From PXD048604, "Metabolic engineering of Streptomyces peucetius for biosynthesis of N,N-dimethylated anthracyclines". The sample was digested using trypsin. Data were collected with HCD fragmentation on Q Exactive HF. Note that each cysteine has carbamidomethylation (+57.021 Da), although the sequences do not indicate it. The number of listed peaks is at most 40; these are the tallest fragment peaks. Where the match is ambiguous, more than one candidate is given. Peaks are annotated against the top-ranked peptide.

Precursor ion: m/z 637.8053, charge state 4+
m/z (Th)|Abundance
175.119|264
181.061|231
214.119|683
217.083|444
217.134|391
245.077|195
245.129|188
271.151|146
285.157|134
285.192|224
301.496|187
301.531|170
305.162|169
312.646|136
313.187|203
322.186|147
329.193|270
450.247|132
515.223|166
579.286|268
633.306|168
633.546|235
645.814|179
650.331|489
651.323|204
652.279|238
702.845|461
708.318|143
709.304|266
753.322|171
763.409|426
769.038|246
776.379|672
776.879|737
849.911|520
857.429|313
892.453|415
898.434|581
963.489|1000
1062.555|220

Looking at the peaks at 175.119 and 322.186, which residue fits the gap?
The match is phenylalanine (F): gap 147.067, residue mass 147.068.

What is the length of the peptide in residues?
The peptide is 20 residues long.

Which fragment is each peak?
y1 +R (175.12); y2 +F (322.19); y6 (857.43); y9^2 +NYR (645.81); y10^2 +N (702.85); y11^2 +F (776.38); y12^2 +F (849.91); y13^2 +P (898.43); b2 +DE (245.08); b5 +GGR (515.22); b6 +H (652.28); b7 +T (753.32); y2-NH3 (305.16); a2 (217.08); p-H2O^4 (633.31); p-NH3^4 (633.55); GGR internal (271.15); y11^2 isotope (776.88)

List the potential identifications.
DEGGRHTPFFNNYRPQFYFR (near certain, 99%)
Another precursor seems to contribute: AAAVAELAEQFR (2+), giving b3 (214.12); b4 (313.19); y3 (450.25); y4 (579.29); y6 (763.41); y7 (892.45); y8 (963.49); y9 (1062.56)